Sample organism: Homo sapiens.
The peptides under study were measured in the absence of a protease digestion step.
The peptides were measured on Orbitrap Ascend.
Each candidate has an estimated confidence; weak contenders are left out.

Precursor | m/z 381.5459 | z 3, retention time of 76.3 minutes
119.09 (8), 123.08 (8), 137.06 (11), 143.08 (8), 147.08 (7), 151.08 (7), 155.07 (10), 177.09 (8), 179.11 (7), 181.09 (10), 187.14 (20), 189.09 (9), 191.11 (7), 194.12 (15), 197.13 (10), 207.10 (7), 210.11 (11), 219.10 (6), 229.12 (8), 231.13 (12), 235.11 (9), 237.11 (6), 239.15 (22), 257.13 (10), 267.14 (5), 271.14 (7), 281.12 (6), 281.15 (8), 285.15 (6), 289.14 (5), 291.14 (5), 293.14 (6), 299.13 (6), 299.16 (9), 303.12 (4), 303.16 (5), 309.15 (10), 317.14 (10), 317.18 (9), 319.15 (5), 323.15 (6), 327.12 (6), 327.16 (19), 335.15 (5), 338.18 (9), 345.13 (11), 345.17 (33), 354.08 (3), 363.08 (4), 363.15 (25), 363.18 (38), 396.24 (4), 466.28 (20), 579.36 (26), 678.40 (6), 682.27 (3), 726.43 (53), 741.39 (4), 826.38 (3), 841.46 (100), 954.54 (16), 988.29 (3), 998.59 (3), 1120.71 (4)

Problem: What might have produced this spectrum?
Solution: STIDFLKRY
How sure: very high

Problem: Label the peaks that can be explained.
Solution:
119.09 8 unassigned
123.08 8 unassigned
137.06 11 unassigned
143.08 8 unassigned
147.08 7 unassigned
151.08 7 unassigned
155.07 10 unassigned
177.09 8 unassigned
179.11 7 unassigned
181.09 10 unassigned
187.14 20 unassigned
189.09 9 b2
191.11 7 unassigned
194.12 15 unassigned
197.13 10 unassigned
207.10 7 unassigned
210.11 11 unassigned
219.10 6 unassigned
229.12 8 unassigned
231.13 12 unassigned
235.11 9 unassigned
237.11 6 unassigned
239.15 22 unassigned
257.13 10 unassigned
267.14 5 unassigned
271.14 7 unassigned
281.12 6 unassigned
281.15 8 unassigned
285.15 6 unassigned
289.14 5 unassigned
291.14 5 unassigned
293.14 6 unassigned
299.13 6 unassigned
299.16 9 unassigned
303.12 4 unassigned
303.16 5 unassigned
309.15 10 unassigned
317.14 10 unassigned
317.18 9 unassigned
319.15 5 unassigned
323.15 6 unassigned
327.12 6 unassigned
327.16 19 unassigned
335.15 5 unassigned
338.18 9 y2
345.13 11 unassigned
345.17 33 unassigned
354.08 3 unassigned
363.08 4 unassigned
363.15 25 unassigned
363.18 38 unassigned
396.24 4 unassigned
466.28 20 y3
579.36 26 y4
678.40 6 unassigned
682.27 3 unassigned
726.43 53 y5
741.39 4 unassigned
826.38 3 unassigned
841.46 100 y6
954.54 16 y7
988.29 3 unassigned
998.59 3 unassigned
1120.71 4 unassigned